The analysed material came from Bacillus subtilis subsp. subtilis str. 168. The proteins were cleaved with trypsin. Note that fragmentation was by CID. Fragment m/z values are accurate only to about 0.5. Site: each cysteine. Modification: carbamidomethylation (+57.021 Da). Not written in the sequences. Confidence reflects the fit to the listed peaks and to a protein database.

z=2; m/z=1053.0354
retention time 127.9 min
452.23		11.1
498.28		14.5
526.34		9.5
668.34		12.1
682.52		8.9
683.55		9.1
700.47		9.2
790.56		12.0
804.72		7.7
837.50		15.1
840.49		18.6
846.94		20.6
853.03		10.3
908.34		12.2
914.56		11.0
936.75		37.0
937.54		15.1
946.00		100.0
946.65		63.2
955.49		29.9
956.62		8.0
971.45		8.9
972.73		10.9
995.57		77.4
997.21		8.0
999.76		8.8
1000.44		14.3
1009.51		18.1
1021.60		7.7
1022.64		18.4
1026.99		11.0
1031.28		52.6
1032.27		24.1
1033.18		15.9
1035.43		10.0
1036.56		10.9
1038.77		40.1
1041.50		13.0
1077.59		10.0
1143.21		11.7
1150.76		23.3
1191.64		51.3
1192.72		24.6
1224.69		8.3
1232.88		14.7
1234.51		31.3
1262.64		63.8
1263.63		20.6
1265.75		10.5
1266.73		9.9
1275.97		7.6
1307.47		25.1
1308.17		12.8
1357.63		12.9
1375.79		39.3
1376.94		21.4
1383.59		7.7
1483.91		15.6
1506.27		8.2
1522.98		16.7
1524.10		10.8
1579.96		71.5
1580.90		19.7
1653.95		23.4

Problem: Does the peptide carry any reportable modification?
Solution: No.

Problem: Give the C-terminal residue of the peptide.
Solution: The residue is lysine (K).

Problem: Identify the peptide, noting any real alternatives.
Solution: DVPTIGFLAHVDTATDFTGK
Match confidence: high

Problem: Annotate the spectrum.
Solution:
452.23 y4
526.34 b5
668.34 y6
790.56 y15^2+
840.49 y8
846.94 y16^2+
914.56 b9
946.00 y18^2+
955.49 y9
956.62 y9 M+1
995.57 y19^2+
1036.56 y10-H2O
1150.76 b11
1191.64 y11
1192.72 y11 M+1
1262.64 y12
1263.63 y12 M+1
1265.75 b12
1266.73 b12 M+1
1375.79 y13
1376.94 y13 M+1
1522.98 y14
1524.10 y14 M+1
1579.96 y15
1580.90 y15 M+1
1653.95 b16